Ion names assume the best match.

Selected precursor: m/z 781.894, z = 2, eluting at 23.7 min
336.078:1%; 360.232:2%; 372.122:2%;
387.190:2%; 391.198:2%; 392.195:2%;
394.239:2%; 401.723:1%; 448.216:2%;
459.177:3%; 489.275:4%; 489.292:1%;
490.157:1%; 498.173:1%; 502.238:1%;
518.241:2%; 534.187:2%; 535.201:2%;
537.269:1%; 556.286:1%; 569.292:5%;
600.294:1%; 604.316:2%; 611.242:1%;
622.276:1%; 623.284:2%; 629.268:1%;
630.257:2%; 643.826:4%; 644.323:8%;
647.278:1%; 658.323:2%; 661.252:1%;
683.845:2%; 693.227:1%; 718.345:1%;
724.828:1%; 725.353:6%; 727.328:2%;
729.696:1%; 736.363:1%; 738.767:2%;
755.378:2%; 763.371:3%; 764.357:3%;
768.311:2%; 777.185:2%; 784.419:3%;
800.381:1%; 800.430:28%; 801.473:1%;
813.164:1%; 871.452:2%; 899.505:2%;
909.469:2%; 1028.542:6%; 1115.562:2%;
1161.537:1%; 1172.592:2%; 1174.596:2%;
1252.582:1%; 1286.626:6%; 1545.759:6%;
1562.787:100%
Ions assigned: {"360.232": "y3", "489.275": "y4", "604.316": "y5", "800.430": "y7", "899.505": "y8", "1028.542": "y9", "1115.562": "y10", "1172.592": "y11", "1286.626": "y12", "643.826": "y12++", "725.353": "y13++", "391.198": "b3", "448.216": "b4", "763.371": "b7", "647.278": "b6-NH3", "1562.787": "parent", "569.292": "int(PVDEK)"}
Ranking:
* LYNGSEVPVDEKGR, probability 0.99
Mods: none
Calculated monoisotopic mass: 1561.7736 Da
Intensity explained: 67%
Precursor neutral mass: 1561.773 Da
Stretches of unproven order: P8-V9, K12-R14

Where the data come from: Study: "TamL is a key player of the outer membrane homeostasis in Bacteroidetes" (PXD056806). Source organism: Flavobacterium johnsoniae. Experimental condition: medium: CYE medium. Proteins were proteolysed with trypsin. The instrument used was timsTOF Pro.